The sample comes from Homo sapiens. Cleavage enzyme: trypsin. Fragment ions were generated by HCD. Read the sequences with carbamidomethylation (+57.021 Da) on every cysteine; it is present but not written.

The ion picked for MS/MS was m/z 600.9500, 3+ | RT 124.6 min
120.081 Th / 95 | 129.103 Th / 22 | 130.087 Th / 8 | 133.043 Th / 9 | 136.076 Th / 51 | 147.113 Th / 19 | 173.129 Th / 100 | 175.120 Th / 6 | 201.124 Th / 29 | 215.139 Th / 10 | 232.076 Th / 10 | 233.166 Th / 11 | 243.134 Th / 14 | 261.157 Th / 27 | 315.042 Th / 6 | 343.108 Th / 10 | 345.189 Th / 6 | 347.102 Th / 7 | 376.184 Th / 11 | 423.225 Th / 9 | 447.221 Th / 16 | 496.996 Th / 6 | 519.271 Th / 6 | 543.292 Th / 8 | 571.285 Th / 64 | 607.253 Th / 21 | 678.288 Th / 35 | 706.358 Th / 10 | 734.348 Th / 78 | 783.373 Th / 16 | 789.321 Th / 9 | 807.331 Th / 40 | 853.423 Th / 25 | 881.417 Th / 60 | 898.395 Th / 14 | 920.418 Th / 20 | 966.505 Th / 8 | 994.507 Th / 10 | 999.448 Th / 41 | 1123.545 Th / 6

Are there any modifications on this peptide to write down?
Nope.

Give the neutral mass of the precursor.
1799.828 Da, from (m/z − 1.00728) × 3.

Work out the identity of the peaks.
- y1, 147.11
- y2, 261.16
- y3, 376.18
- y4, 447.22
- y5, 607.25
- y6, 678.29
- y7, 807.33
- y8, 920.42
- b3, 345.19
- b5, 571.29
- b6, 734.35
- b7, 881.42
- b8, 994.51
- b9, 1123.55
- y1-H2O, 129.10
- y1-NH3, 130.09
- y7-H2O, 789.32
- a5, 543.29
- a6, 706.36
- a7, 853.42
- a8, 966.51
- internal LE-CO, 215.14
- internal AC, 232.08
- internal LE, 243.13
- internal CAD, 347.10
- imm(F), 120.08
- imm(C(cam)), 133.04
- imm(Y), 136.08

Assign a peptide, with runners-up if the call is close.
RSTPEYFLEACADNK - confident
Apparently also in the isolation window: SLTDSCLFEK (2+, m/z 600.29): b2 201.12, y3 423.23, y6 783.37, y7 898.40, y8 999.45